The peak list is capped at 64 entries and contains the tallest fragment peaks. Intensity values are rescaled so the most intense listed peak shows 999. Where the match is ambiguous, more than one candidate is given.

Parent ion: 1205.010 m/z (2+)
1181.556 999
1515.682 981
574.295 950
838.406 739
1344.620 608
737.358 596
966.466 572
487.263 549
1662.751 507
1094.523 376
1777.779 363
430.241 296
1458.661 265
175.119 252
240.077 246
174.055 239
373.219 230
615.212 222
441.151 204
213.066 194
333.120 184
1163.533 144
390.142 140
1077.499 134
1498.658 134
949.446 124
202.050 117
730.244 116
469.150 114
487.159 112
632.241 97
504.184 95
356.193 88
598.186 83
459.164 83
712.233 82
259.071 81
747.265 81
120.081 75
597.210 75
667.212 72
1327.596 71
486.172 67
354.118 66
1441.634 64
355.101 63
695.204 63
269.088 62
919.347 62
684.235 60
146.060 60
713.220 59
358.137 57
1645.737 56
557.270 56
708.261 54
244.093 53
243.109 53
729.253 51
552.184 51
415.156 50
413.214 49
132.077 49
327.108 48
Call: GGW(diox)GNQDFGNYSQQTYSGGPTR - probable
Mods: dioxidation on W3; Chemical formula: C102H141N31O38; Cleavages seen: 18 of 21; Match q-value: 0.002; Measured neutral mass: 2408.005 Da
Peak annotations: imm(F) = 120.08 | y1 = 175.12 | internal NQ = 243.11 | internal QD = 244.09 | b3 = 333.12 | y3-NH3 = 356.19 | internal NQD = 358.14 | y3 = 373.22 | b4 = 390.14 | y4-NH3 = 413.21 | internal GNQD = 415.16 | y4 = 430.24 | b5-H2O = 486.17 | b5-NH3 = 487.16 | y5 = 487.26 | b5 = 504.18 | y6-NH3 = 557.27 | y6 = 574.30 | b6-NH3 = 615.21 | b6 = 632.24 | b7-H2O = 729.25 | b7-NH3 = 730.24 | y7 = 737.36 | b7 = 747.27 | y8 = 838.41 | y9-NH3 = 949.45 | y9 = 966.47 | y10-NH3 = 1077.50 | y10 = 1094.52 | y11 = 1181.56 | y12-NH3 = 1327.60 | y12 = 1344.62 | y13-NH3 = 1441.63 | y13 = 1458.66 | y14-NH3 = 1498.66 | y14 = 1515.68 | y15-NH3 = 1645.74 | y15 = 1662.75 | y16 = 1777.78

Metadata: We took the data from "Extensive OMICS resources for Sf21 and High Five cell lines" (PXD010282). The study's record names Spodoptera frugiperda and Trichoplusia ni. Experimental condition: strain: Sf21; material: cells; extract: tryptic peptides, high pH reversed-phase prefractionated; method: MaxQuant Andromeda peak list, HCD FTMS. Digestion of the proteins employed trypsin. The peak lists were processed by MaxQuant, which moves fragments of known charge to their 1+ m/z.